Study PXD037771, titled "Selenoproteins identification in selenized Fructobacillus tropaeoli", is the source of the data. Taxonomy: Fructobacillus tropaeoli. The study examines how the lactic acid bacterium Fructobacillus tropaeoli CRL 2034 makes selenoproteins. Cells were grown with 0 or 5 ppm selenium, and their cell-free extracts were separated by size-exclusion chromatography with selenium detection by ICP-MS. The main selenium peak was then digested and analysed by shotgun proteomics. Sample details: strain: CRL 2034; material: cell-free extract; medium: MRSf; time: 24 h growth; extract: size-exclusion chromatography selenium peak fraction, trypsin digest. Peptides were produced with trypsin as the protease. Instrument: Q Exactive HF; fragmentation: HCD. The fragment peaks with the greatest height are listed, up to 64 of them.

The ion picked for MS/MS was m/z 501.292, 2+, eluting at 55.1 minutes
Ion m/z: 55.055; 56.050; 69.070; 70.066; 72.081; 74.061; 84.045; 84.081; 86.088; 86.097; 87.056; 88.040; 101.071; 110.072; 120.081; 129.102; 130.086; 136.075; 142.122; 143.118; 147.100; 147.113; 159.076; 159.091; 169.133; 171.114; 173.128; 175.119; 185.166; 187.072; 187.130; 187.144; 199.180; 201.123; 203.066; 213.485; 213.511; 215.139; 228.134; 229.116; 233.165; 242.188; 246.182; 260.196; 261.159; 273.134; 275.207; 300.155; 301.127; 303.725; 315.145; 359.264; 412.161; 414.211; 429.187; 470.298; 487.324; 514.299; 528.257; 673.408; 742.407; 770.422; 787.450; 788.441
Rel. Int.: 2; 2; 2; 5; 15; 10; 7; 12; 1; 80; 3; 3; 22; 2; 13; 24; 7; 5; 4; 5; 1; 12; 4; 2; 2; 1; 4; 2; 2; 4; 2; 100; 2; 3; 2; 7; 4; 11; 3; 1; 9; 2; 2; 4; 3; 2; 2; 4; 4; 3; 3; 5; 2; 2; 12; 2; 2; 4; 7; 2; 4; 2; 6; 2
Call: TINWQVIK [confident]
Calculated monoisotopic mass: 1000.5706 Da | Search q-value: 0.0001 | Precursor neutral mass: 1000.569 Da
Peak assignments: 72.081 imm(V); 74.061 a1; 84.045 imm(Q-NH3); 84.081 imm(K-NH3); 86.097 imm(L/I); 87.056 imm(N); 101.071 imm(Q); 129.102 y1-H2O; 130.086 y1-NH3; 147.113 y1; 159.091 imm(W); 187.144 a2; 215.139 b2; 228.134 IN internal; 242.188 y2-H2O; 260.196 y2; 273.134 NW-CO internal; 301.127 NW internal; 315.145 WQ internal; 359.264 y3; 414.211 INW internal; 429.187 NWQ internal; 470.298 y4-NH3; 487.324 y4; 528.257 NWQV internal; 673.408 y5; 770.422 y6-NH3; 787.450 y6